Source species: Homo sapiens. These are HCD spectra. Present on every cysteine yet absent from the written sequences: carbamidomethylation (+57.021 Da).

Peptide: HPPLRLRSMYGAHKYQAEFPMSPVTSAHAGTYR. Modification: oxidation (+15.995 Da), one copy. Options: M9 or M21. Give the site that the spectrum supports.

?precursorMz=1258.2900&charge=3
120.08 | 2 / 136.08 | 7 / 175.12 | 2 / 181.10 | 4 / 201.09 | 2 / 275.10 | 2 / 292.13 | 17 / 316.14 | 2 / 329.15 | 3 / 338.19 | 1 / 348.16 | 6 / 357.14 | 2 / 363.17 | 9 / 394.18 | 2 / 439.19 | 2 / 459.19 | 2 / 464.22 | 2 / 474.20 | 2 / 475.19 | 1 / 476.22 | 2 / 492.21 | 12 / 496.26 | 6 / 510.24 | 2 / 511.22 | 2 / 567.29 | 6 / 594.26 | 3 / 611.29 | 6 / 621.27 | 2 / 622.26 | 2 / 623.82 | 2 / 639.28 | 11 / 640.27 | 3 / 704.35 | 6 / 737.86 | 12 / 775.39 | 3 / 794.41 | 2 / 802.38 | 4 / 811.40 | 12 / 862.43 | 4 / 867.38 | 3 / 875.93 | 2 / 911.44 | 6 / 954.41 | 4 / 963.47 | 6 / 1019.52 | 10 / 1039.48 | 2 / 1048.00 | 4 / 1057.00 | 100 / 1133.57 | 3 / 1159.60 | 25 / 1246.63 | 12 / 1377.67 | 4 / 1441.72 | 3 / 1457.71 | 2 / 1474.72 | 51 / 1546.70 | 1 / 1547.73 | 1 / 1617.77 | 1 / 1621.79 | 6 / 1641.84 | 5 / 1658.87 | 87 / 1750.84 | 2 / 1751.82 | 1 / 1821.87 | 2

The assignment to M9 agrees with y14++ at 737.86, y19++ at 1057.00 and y14+ at 1474.72, while the assignment to M21 does not. site: M9 | peptide: HPPLRLRSM[+15.9949]YGAHKYQAEFPMSPVTSAHAGTYR.

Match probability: 0.99
Peak annotations: 175.12 is y1+, 338.19 is y2+, 496.26 is y4+, 567.29 is y5+, 704.35 is y6+, 775.39 is y7+, 862.43 is y8+, 963.47 is y9+, 1159.60 is y11+, 1246.63 is y12+, 623.82 is y12++, 1377.67 is y13+, 1474.72 is y14+, 737.86 is y14++, 1621.79 is y15+, 811.40 is y15++, 1750.84 is y16+, 875.93 is y16++, 1821.87 is y17+, 911.44 is y17++, 1057.00 is y19++, 1048.00 is y19-H2O++, 201.09 is int(AE), 292.13 is int(YQ), 316.14 is int(PMS), 329.15 is int(QAE), 348.16 is int(AEF), 363.17 is int(YQA), 476.22 is int(QAEF), 492.21 is int(YQAE), 120.08 is immonium F, 136.08 is immonium Y